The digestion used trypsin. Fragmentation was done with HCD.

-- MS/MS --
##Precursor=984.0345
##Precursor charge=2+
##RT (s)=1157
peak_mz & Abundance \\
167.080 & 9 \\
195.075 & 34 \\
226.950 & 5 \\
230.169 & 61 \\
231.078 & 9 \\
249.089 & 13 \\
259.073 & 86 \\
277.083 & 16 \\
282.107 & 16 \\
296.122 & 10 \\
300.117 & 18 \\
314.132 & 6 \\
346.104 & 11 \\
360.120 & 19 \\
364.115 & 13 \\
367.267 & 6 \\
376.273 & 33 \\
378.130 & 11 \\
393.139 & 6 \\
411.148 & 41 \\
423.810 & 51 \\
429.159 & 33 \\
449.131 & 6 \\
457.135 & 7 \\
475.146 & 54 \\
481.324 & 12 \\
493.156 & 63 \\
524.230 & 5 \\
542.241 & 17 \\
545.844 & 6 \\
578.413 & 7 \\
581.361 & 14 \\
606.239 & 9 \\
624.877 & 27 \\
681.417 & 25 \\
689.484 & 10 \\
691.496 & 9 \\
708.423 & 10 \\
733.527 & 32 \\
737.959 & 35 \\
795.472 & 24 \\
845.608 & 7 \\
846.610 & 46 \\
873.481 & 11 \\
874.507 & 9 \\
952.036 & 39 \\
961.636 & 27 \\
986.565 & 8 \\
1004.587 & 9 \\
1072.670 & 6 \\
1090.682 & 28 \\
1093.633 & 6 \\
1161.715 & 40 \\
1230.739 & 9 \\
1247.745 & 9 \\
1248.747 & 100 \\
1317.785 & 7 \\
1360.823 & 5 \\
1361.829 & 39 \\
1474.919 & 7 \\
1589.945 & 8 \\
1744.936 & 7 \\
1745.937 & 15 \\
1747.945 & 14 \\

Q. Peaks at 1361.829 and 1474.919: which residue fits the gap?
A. A difference of 113.090 is observed; it matches leucine or isoleucine (L/I), residue mass 113.084.

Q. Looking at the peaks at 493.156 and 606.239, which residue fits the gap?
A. The gap comes to 113.083. The residue that fits is leucine or isoleucine (L/I), residue mass 113.084.

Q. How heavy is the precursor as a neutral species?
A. 1966.054 Da. Working: subtract the proton mass 1.00728 from the m/z, then multiply by 2.

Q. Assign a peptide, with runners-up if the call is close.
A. [Acetyl]-SM[Oxidation]TDLLSAEDIK[TMT6plex]K[TMT6plex] (very high)

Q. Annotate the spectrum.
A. y7 1248.747, b2-H2O 259.073, b4 493.156, intact tag 230.169, b4-H2O 475.146, y3 846.610, y6 1161.715, prec-CH4SO 2+ 952.036, y8 1361.829, y9 2+ 737.959, b4-CH4SO 429.159, y1 376.273, y2 733.527, y5 1090.682, y7 2+ 624.877, y4 961.636, y8 2+ 681.417, y10 2+ 795.472, b3-H2O 360.120, b5-CH4SO 542.241, b2 277.083, y6 2+ 581.361, a2 249.089, int M[Oxidation]TD 364.115, int M[Oxidation]TD-H2O 346.104, b3 378.130, y7-H2O 1230.739, b5 606.239, y10 1589.945, y9 1474.919, b3-CH4SO 314.132, y5-H2O 1072.670

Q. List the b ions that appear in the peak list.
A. b2, b3, b4 and b5.

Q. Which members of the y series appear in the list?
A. y1, y2, y3, y4, y5, y6, y7, y8, y9 and y10.

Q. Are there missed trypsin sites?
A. Yes; the enzyme missed 1, after K12.

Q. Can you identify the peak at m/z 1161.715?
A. Ion: y6. m/z: 1161.715. Corresponds to the last 6 residues (AEDIKK), charge 1+.